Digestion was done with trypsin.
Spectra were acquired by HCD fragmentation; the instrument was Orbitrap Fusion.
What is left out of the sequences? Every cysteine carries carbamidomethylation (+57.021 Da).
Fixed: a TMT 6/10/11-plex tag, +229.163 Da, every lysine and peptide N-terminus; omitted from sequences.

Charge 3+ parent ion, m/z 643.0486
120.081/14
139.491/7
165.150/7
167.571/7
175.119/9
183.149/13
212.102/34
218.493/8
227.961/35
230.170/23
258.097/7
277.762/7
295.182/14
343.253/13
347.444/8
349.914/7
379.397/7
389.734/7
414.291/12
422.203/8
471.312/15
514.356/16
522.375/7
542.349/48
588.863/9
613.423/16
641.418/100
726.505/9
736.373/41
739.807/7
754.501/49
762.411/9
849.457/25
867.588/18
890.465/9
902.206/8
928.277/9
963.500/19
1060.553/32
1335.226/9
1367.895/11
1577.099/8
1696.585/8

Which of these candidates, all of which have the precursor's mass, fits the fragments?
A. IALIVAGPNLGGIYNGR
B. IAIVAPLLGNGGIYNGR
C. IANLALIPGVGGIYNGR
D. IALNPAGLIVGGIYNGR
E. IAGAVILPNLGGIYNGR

Answer: E

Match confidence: 99%
Annotated peaks: y1 at 175.119 | PN internal at 212.102 | cleaved tag at 230.170 | b1 at 343.253 | b2 at 414.291 | b3 at 471.312 | a4 at 514.356 | b4 at 542.349 | a5 at 613.423 | b5 at 641.418 | a6 at 726.505 | y7 at 736.373 | b6 at 754.501 | y8 at 849.457 | b7 at 867.588 | y9 at 963.500 | y10 at 1060.553